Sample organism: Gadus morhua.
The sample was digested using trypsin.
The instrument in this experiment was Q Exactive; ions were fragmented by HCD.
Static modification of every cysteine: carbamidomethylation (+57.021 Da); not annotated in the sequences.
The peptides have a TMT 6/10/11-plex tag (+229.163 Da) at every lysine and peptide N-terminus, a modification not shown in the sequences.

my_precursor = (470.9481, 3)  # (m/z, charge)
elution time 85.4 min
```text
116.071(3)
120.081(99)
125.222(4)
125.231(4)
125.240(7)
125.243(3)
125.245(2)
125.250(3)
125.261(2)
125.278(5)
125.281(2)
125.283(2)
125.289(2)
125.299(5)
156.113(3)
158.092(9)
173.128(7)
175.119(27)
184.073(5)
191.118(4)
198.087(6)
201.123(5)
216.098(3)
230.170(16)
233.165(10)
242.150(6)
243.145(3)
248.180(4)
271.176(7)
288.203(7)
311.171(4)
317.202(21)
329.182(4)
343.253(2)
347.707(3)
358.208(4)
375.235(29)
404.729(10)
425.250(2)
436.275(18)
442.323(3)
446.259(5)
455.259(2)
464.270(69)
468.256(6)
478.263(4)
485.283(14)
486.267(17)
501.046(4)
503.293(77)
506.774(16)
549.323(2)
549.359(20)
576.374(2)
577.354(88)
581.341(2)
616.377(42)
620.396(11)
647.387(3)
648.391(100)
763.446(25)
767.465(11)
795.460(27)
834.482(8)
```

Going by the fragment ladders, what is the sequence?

Charge 3+ and m/z 470.9481 put the neutral mass of the precursor at 1409.822 Da.

We read the y series from the C-terminus, starting from water plus a proton (19.018):
y1 175.119: +156.101 = R
y2 288.203: +113.084 = L/I
y3 375.235: +87.032 = S
y4 503.293: +128.058 = Q
y5 616.377: +113.084 = L/I
y6 763.446: +147.069 = F
y7 834.482: +71.036 = A
Last y ion to MH+: 576.35 = an unread stretch

b fragments, read from the N-terminus, starting with one proton (1.007):
b1 317.202: +316.195 = S with the terminal +229.16
b2 464.270: +147.068 = F
b3 577.354: +113.084 = L/I
b4 648.391: +71.037 = A
b5 795.460: +147.069 = F

The matched peptide is SFLAFIQSIR, calculated mass 1409.823 Da. The steps do not tell L from I, so the letters chosen there are not shown by the ladders.

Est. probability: 99%
Explained peaks: 648.39: b4+; 120.08: F immonium; 577.35: b3+; 503.29: y4+; 464.27: b2+; 616.38: y5+; 375.24: y3+; 795.46: b5+; 175.12: y1+; 763.45: y6+; 317.20: b1+; 549.36: a3+; 436.28: a2+; 486.27: y4-NH3+; 230.17: whole tag; 485.28: y4-H2O+; 620.40: a4+; 767.47: a5+; 158.09: y1-NH3+; 834.48: y7+; 288.20: y2+; 173.13: internal SI-CO; 271.18: y2-NH3+; 242.15: internal IQ; 198.09: internal QS-H2O; 446.26: b2-H2O+; 201.12: internal SI; 358.21: y3-NH3+; 311.17: internal IQS-H2O; 329.18: internal IQS; 243.15: y4-H2O++; 216.10: internal QS